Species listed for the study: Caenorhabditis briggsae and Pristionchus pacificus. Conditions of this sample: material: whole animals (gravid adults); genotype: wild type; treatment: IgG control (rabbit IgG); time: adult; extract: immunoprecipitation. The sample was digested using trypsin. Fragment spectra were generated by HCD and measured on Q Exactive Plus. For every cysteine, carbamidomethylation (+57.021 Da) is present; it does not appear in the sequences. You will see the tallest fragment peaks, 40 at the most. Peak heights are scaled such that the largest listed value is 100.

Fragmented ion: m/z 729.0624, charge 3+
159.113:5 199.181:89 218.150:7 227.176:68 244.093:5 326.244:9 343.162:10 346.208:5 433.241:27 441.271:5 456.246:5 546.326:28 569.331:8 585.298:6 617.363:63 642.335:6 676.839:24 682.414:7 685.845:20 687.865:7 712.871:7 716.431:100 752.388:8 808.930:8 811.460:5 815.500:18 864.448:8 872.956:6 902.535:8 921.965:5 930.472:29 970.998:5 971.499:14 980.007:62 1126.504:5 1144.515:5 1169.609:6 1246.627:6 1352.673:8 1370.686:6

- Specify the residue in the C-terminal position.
  Lysine, K.

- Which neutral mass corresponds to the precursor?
  2184.165 Da [(m/z − 1.00728) × 3].

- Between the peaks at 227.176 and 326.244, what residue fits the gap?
  A residue mass of 99.068, that of valine (V), matches the observed gap of 99.068.

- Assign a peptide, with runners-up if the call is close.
  - LIVDQIEKDDNSVVALSQAK (confidence 0.99)

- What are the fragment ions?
  y2 (218.150), y3 (346.208), y4 (433.241), y5 (546.326), y6 (617.363), y7 (716.431), y8 (815.500), y9 (902.535), y12 (1246.627), y13++ (687.865), y14++ (752.388), y15++ (808.930), y16++ (872.956), y17++ (930.472), y18++ (980.007), b2 (227.176), b3 (326.244), b4 (441.271), b5 (569.331), b6 (682.414), b7 (811.460), b10 (1169.609), b11++ (642.335), b12 (1370.686), b12++ (685.845), y16-NH3++ (864.448), y17-NH3++ (921.965), y18-H2O++ (970.998), y18-NH3++ (971.499), b12-H2O (1352.673), b12-H2O++ (676.839), a2 (199.181), internal DQ (244.093), internal VDQ (343.162), internal IVDQ (456.246)

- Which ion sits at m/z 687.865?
  Peak at m/z 687.865, assigned y13++: the last 13 residues (KDDNSVVALSQAK), charge 2+.

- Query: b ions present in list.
  b2, b3, b4, b5, b6, b7, b10, b11 and b12.

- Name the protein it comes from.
  vesicle-fusing ATPase (WBGene00108532, A0A2A6CT51, Pristionchus pacificus), residues 32 to 51 (shared; other genes: 1).